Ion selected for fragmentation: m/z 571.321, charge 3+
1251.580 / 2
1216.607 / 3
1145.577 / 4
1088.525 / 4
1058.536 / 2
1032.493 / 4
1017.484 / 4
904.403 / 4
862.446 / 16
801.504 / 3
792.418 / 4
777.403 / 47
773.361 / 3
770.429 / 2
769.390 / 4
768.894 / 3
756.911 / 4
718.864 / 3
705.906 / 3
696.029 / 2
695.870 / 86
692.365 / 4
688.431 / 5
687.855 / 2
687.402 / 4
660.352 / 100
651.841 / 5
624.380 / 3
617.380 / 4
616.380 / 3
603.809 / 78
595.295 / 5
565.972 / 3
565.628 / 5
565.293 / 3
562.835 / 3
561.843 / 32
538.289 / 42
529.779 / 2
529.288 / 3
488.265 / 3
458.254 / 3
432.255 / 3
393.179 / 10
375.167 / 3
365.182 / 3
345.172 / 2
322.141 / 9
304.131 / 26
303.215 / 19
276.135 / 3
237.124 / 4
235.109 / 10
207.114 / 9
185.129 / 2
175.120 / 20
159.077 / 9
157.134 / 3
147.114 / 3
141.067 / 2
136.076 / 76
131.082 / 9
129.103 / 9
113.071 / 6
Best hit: KAEAIIVVPDEESRR (0.60); alternatively anything else (0.40)
Fragment assignments: 175.120 is y1 | 756.911 is y13++ | 792.418 is y14++ | 529.288 is y4-H2O | 773.361 is y6-H2O
Probable co-eluting peptide: GTYALMGRPGFEEKR, charge 3, m/z 571.29; its peaks: 159.077 is b2 | 303.215 is y2 | 322.141 is b3 | 393.179 is b4 | 432.255 is y3 | 862.446 is y7

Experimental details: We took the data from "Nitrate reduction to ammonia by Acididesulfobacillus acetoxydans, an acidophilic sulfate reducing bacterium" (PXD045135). The sample comes from Acididesulfobacillus acetoxydans. Sample details: strain: DSM 29876; material: cells; medium: anoxic basal medium with glycerol and yeast extract; time: mid-exponential phase; treatment: sulfate as electron acceptor (20 mM sulfate). The peptides come from proteins digested with trypsin. Data were collected with HCD fragmentation on Orbitrap Exploris 480.